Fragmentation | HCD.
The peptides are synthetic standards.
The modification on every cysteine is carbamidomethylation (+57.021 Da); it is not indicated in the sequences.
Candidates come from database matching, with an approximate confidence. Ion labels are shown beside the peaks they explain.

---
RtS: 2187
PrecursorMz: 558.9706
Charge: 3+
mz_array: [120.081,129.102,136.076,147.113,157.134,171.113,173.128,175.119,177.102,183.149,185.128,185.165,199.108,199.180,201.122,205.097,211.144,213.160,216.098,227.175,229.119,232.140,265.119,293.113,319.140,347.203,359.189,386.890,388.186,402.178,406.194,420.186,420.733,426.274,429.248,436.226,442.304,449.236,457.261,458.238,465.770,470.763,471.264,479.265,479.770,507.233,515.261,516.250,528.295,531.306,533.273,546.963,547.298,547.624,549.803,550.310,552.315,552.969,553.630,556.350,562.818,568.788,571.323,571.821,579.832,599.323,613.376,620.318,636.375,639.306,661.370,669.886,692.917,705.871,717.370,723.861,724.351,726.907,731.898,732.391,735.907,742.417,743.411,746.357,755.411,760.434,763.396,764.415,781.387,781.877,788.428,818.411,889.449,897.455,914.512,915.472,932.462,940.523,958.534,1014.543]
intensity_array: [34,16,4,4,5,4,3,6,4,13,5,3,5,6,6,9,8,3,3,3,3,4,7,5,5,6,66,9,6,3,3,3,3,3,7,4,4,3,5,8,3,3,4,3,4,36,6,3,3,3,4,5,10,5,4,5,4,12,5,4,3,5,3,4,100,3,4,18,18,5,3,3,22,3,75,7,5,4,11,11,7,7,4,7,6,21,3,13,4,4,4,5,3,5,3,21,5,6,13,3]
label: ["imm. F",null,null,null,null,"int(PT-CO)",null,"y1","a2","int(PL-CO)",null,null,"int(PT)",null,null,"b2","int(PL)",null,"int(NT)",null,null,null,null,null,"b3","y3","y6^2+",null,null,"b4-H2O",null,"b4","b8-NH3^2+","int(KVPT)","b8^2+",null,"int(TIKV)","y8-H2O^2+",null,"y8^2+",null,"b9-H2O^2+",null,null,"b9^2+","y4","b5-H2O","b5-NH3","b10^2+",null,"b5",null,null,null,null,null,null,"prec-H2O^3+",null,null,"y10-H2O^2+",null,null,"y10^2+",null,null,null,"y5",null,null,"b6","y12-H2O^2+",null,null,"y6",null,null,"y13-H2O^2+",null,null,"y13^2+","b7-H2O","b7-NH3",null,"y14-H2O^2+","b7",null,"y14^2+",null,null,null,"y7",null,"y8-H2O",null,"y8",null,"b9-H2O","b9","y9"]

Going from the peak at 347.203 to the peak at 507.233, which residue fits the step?
Spacing 160.030 -> cysteine (C) with carbamidomethylation, residue mass 160.031.

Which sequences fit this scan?
FGNTIKVPTPLCTAR (secure, 99%)

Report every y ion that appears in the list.
y1, y3, y4, y5, y6, y7, y8, y9, y10, y13 and y14.

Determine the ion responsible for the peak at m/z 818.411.
That peak, m/z 818.411, is y7: the last 7 residues (TPLCTAR), charge 1+.

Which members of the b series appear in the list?
b2, b3, b4, b5, b6, b7, b8, b9 and b10.